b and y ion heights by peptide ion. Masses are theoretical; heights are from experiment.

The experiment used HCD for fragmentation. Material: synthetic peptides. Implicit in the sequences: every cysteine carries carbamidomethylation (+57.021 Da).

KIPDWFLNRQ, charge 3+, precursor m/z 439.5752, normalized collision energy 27
{530.3045, 100} <y4>;
{417.2205, 63} <y3>;
{640.3453, 21} <b5>;
{677.3729, 20} <y5>;
{454.2660, 12} <b4>;
{787.4138, 11} <b6>;
{265.6559, 8} <y4++>;
{242.1863, 6} <b2>;
{339.1901, 6} <y5++>;
{303.1775, 3} <y2>;
{538.2696, 3} <y8++>;
{147.0764, 3} <y1>;
{394.2105, 2} <b6++>;
{320.6763, 2} <b5++>;
{432.2298, 1} <y6++>;
{863.4523, 1} <y6>;
{339.2391, 1} <b3>;
{585.8246, 1} <b9++>;
{209.1139, 1} <y3++>;
{978.4792, 1} <y7>

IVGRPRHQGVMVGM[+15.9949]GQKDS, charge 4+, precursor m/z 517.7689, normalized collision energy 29
{616.3456, 100} <b11++>;
{694.3906, 80} <b13++>;
{550.8254, 39} <b10++>;
{534.2466, 33} <y10++>;
{534.2518, 33} <y5>;
{665.8799, 29} <b12++>;
{512.2747, 29} <b14+++>;
{738.3087, 21} <y7>;
{106.0499, 17} <y1>;
{655.0086, 14} <b18+++>;
{367.5527, 10} <b10+++>;
{349.1718, 10} <y3>;
{463.2628, 10} <b13+++>;
{341.1472, 7} <y6++>;
{501.2912, 7} <b9++>;
{411.2329, 7} <b11+++>;
{419.1922, 7} <y8++>;
{681.2872, 6} <y6>;
{477.2303, 6} <y4>;
{369.6580, 6} <y7++>;
{767.9083, 4} <b14++>;
{221.0768, 3} <y2>;
{408.7512, 2} <b7++>;
{444.2557, 2} <b12+++>;
{267.6295, 1} <y5++>

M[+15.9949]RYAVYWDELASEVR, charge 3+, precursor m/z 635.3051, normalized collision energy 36
{561.2991, 100} <y5>;
{637.3126, 75} <b5>;
{800.3760, 69} <b6>;
{674.3832, 56} <y6>;
{918.4527, 54} <y8>;
{490.2620, 47} <y4>;
{274.1874, 45} <y2>;
{803.4258, 37} <y7>;
{175.1190, 28} <y1>;
{538.2442, 18} <b4>;
{1104.5320, 16} <y9>;
{1101.4822, 12} <b8>;
{403.2299, 11} <y3>;
{1230.5248, 10} <b9>;
{986.4553, 6} <b7>;
{493.7313, 2} <b7++>;
{467.2071, 2} <b3>

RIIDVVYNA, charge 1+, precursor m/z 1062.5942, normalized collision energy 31
{498.3035, 100} <b4>;
{973.5466, 17} <b8>;
{597.3719, 10} <b5>;
{859.5036, 7} <b7>;
{696.4403, 5} <b6>;
{383.2765, 4} <b3>

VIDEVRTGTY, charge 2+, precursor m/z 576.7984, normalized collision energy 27
{940.4371, 100} <y8>;
{213.1598, 33} <b2>;
{696.3675, 13} <y6>;
{825.4101, 12} <y7>;
{597.2991, 9} <y5>;
{1053.5211, 8} <y9>;
{182.0812, 8} <y1>;
{328.1867, 7} <b3>;
{457.2293, 4} <b4>;
{971.5156, 4} <b9>;
{527.2642, 3} <y9++>;
{712.3988, 3} <b6>;
{283.1288, 3} <y2>;
{870.4680, 2} <b8>;
{441.1980, 1} <y4>;
{486.2614, 1} <b9++>;
{813.4465, 1} <b7>;
{556.2977, 1} <b5>;
{340.1503, 1} <y3>;
{470.7222, 1} <y8++>;
{435.7376, 1} <b8++>

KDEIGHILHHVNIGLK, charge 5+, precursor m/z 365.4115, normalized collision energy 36
{147.1128, 100} <y1>;
{317.2183, 61} <y3>;
{260.1969, 29} <y2>;
{680.3362, 27} <b6>;
{906.5043, 21} <b8>;
{522.2853, 14} <b9++>;
{793.4203, 13} <b7>;
{373.1718, 12} <b3>;
{1043.5632, 11} <b9>;
{244.1292, 10} <b2>;
{340.6718, 7} <b6++>;
{543.2773, 7} <b5>;
{430.3024, 3} <y4>;
{643.4138, 3} <y6>;
{590.8147, 3} <b10++>;
{459.2694, 3} <y8++>;
{390.7400, 2} <y7++>;
{397.2138, 2} <b7++>